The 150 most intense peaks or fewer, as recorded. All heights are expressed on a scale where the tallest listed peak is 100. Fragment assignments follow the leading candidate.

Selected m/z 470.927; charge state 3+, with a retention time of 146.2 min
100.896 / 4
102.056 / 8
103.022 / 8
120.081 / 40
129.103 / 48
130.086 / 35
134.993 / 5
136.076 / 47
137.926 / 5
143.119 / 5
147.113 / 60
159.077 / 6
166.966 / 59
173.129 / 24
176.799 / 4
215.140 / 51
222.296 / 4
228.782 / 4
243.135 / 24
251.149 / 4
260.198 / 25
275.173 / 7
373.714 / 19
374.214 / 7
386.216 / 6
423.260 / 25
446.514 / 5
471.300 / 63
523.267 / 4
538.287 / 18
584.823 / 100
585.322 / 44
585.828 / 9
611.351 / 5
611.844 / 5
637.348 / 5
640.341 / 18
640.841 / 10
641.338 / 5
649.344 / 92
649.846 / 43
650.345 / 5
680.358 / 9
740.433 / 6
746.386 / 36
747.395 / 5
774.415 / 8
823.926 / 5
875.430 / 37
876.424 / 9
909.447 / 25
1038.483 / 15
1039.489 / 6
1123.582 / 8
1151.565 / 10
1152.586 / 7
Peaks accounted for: 147.113 y1+, 260.198 y2+, 423.260 y3+, 538.287 y4+, 637.348 y5+, 584.823 y9++, 649.344 y10++, 243.135 b2+, 774.415 b6+, 1151.565 b9+, 129.103 y1-H2O+, 130.086 y1-NH3+, 640.341 y10-H2O++, 215.140 a2+, 1123.582 a9+, 102.056 imm E, 120.081 imm F, 136.076 imm Y, 585.322 y9++ M+1, 585.828 y9++ M+2, 640.841 y10-H2O++ M+1, 641.338 y10-H2O++ M+2, 649.846 y10++ M+1, 650.345 y10++ M+2
Peptide call: LEVREFVDYLK
Confidence in the match: near certain, 99%
PTMs: none
Calculated monoisotopic mass: 1409.7555 Da
Intensity explained: 64%
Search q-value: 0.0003
Order not shown by the fragments: V3-F6

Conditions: Derived from Mus musculus. Sample conditions: material: primary hepatocytes; genotype: liver-specific Cluh knockout. The proteins were cleaved with trypsin. The instrument was Q Exactive, and the fragmentation method was HCD.